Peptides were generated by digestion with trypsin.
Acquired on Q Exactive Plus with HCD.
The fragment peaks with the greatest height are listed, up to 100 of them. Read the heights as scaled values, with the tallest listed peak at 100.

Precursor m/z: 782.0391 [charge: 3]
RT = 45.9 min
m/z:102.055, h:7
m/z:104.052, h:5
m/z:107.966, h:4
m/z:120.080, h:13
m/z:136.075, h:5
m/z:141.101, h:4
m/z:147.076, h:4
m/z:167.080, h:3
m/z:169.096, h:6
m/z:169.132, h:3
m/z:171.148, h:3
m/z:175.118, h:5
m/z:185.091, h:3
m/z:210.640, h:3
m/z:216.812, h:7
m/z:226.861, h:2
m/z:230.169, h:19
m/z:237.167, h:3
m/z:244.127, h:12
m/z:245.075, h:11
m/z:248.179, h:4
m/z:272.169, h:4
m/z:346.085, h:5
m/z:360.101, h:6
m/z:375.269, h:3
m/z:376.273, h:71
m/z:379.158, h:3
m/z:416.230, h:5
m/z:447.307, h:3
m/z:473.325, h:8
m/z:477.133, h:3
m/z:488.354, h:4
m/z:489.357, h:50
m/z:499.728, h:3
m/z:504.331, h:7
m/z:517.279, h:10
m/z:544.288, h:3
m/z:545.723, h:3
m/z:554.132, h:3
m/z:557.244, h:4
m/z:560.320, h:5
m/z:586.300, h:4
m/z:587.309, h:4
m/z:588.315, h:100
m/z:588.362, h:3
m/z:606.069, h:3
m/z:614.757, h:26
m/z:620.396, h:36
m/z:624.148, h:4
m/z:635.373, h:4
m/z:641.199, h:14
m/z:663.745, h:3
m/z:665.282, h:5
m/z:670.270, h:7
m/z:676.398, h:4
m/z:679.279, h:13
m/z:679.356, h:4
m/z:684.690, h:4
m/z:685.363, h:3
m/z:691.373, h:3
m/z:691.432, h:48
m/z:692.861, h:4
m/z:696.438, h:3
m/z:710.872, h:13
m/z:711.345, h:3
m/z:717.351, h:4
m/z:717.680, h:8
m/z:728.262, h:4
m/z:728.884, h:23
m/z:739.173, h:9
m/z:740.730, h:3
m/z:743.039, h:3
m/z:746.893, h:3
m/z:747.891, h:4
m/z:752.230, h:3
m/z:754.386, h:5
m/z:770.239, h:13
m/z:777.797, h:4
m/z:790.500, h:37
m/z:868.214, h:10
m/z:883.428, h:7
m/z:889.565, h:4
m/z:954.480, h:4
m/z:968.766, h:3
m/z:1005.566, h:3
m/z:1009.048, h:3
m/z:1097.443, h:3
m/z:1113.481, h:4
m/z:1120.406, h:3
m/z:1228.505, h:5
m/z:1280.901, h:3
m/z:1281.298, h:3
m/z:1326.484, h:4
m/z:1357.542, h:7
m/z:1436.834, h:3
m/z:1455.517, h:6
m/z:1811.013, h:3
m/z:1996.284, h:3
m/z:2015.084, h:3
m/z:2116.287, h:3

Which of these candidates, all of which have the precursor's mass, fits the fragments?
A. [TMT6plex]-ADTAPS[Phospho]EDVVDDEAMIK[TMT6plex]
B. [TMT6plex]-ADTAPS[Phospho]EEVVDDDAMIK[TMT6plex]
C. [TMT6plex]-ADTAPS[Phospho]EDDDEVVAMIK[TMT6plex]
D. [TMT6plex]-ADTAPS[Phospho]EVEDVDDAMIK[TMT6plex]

The answer is C.

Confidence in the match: confident
Peak assignments:
mz,ion
588.315,b4
376.273,y1
489.357,y2
691.432,y4
790.500,y5
620.396,y3
230.169,cleaved tag
245.075,internal ED
517.279,b3
739.173,internal PS[Phospho]EDDD
1357.542,b11-H3PO4
883.428,b7-H3PO4
102.055,imm(E)
169.096,internal AP
360.101,internal EDD
1455.517,b11
346.085,internal DDD
104.052,imm(M)
416.230,b2
754.386,b6-H3PO4
560.320,a4
1228.505,b10-H3PO4
624.148,internal PS[Phospho]EDD
141.101,internal AP-CO
1113.481,b9-H3PO4
889.565,y6
1326.484,b10
685.363,b5